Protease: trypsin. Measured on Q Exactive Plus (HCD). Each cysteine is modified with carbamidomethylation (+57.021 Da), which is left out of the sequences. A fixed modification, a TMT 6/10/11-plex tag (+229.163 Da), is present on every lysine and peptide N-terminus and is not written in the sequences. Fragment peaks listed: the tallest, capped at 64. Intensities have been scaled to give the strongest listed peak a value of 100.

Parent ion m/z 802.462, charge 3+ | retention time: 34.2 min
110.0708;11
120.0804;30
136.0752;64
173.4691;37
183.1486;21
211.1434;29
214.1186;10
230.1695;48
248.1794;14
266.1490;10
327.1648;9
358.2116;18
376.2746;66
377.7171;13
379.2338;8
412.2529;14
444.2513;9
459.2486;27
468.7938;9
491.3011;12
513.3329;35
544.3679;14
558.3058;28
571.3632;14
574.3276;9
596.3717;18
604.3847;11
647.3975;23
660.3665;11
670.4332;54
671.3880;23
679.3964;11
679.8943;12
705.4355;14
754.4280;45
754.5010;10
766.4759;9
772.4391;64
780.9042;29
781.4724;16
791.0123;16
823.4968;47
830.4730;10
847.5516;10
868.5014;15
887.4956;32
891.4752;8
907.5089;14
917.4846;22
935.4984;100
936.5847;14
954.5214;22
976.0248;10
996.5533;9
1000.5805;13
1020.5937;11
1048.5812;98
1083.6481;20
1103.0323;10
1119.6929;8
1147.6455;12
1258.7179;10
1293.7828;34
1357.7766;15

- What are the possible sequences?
  NVDITYIPIFLGGLM(ox)HK (prob. 99%)

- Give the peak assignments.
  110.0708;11 H immonium
120.0804;30 F immonium
136.0752;64 Y immonium
173.4691;37 ?
183.1486;21 internal IP-CO
211.1434;29 internal IP
214.1186;10 ?
230.1695;48 intact tag
248.1794;14 ?
266.1490;10 ?
327.1648;9 ?
358.2116;18 internal PIF
376.2746;66 y(1)
377.7171;13 ?
379.2338;8 ?
412.2529;14 y(6)-CH4SO²⁺
444.2513;9 y(6)²⁺
459.2486;27 ?
468.7938;9 ?
491.3011;12 ?
513.3329;35 y(2)
544.3679;14 ?
558.3058;28 b(3)
571.3632;14 ?
574.3276;9 y(8)²⁺
596.3717;18 y(3)-CH4SO
604.3847;11 ?
647.3975;23 y(10)-CH4SO²⁺
660.3665;11 y(3)
670.4332;54 ?
671.3880;23 b(4)
679.3964;11 y(10)²⁺
679.8943;12 y(10)²⁺ 13C
705.4355;14 ?
754.4280;45 b(5)-H2O
754.5010;10 ?
766.4759;9 y(5)-CH4SO
772.4391;64 b(5)
780.9042;29 ?
781.4724;16 ?
791.0123;16 ?
823.4968;47 y(6)-CH4SO
830.4730;10 y(5)
847.5516;10 ?
868.5014;15 ?
887.4956;32 y(6)
891.4752;8 ?
907.5089;14 a(6)
917.4846;22 b(6)-H2O
935.4984;100 b(6)
936.5847;14 y(7)-CH4SO
954.5214;22 ?
976.0248;10 ?
996.5533;9 ?
1000.5805;13 y(7)
1020.5937;11 a(7)
1048.5812;98 b(7)
1083.6481;20 y(8)-CH4SO
1103.0323;10 ?
1119.6929;8 ?
1147.6455;12 y(8)
1258.7179;10 b(9)
1293.7828;34 y(10)-CH4SO
1357.7766;15 y(10)

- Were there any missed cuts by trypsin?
  No missed cleavages.